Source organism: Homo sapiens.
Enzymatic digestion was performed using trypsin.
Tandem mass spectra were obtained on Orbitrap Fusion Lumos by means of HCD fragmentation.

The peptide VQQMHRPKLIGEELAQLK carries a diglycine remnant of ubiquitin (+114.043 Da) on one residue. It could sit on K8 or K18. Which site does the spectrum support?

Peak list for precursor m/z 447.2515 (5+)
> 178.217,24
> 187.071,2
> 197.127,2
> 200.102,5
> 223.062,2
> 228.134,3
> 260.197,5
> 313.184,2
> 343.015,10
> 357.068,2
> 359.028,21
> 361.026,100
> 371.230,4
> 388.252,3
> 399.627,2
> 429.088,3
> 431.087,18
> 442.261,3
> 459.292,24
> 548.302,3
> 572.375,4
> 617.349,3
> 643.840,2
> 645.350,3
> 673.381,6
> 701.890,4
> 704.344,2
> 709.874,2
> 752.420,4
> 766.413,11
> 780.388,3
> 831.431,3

Agreement with y4 at 459.292, b10^2 at 673.381 and b12^2 at 766.413 is found for K8 but not for K18. The site is K8: VQQMHRPK(+114.04)LIGEELAQLK.

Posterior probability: 99%
Fragment assignments:
228.134 b2
260.197 y2
313.184 int. LAQ
371.230 y3-NH3
388.252 y3
442.261 y4-NH3
459.292 y4
572.375 y5
673.381 b10^2
701.890 b11^2
766.413 b12^2
780.388 b6